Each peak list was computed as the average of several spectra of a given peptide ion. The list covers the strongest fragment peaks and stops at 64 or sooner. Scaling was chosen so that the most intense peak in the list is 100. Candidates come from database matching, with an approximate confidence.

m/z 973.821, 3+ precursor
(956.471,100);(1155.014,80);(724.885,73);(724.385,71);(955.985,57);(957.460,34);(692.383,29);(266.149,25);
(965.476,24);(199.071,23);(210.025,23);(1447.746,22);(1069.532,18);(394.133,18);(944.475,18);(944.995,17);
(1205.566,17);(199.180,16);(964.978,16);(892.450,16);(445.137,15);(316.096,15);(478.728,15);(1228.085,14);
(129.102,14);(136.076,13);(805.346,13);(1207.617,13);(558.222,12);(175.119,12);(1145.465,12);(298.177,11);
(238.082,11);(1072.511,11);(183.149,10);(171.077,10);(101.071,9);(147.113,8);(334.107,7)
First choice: EGM[+15.9949]ELTQGPITGELPPALLPIEEHGM[+15.9949]K
Estimated confidence: very likely
Could also be: none close
Molecular formula: C127H207N31O43S2
Calculated monoisotopic mass: 2918.4405 Da
Residues the ladder does not order: E1-M3, E4-Q7, G8-I10, T11-L14, P15-L18, P20-M26
Identified fragments:
ion	m/z
Imm-Q	101.071
y1-H2O	129.102
y1	147.113
PPA internal	266.149
b3-H2O	316.096
b3	334.107
b4-H2O	445.137
y8^2	478.728
b5-H2O	558.222
y13-CH4SO^2	692.383
y13^2	724.385
y13^2 iso1	724.885
b7	805.346
y8-CH4SO	892.450
y9	1069.532
b10	1072.511
y13	1447.746

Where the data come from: The sample material stems from Escherichia coli. The fragments were produced by HCD.